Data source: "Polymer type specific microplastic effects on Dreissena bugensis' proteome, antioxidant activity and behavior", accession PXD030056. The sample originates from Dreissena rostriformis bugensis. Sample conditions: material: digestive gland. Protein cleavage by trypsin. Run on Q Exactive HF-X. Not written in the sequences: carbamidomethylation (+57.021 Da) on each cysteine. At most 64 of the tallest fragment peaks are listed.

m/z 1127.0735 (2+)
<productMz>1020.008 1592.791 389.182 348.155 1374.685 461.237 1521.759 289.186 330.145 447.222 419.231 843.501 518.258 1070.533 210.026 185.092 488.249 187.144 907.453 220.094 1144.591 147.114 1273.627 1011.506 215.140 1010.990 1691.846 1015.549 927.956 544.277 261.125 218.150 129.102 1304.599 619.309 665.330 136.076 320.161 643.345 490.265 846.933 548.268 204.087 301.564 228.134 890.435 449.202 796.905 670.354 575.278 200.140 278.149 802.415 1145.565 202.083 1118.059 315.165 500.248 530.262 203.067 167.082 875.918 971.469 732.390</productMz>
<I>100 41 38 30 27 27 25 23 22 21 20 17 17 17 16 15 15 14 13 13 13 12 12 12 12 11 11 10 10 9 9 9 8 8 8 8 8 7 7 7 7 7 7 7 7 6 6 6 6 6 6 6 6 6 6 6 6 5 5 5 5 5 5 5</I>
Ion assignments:
- y1 +K, 147.114
- y2 +A, 218.150
- y3 +A, 289.186
- y5 +GD, 461.237
- y8 +RLI, 843.501
- y11 +DGE, 1144.591
- y13 +SE(me), 1374.685
- y14 +F, 1521.759
- y15 +A, 1592.791
- y15²⁺, 796.905
- y16 +V, 1691.846
- y17²⁺ +Y, 927.956
- y18²⁺ +S, 971.469
- y19²⁺ +P, 1020.008
- y20²⁺ +T, 1070.533
- b2 +IT, 215.140
- b7, 732.390
- y1-H2O, 129.102
- y2-H2O, 200.140
- y19-H2O²⁺, 1010.990
- y19-NH3²⁺, 1011.506
- b5-H2O, 544.277
- b6-H2O, 643.345
- a2, 187.144
- parent-H2O²⁺, 1118.059
- int PS-H2O, 167.082
- int PS, 185.092
- int PSY-H2O, 330.145
- int PSY, 348.155
- int PSYV, 447.222
- int TPSY, 449.202
- int PSYVA, 518.258
- int PSYVAF, 665.330
- immonium Y, 136.076
Ranking:
- ITPSYVAFSE(me)DGERLIGDAAK: 0.70
- another sequence or form: 0.30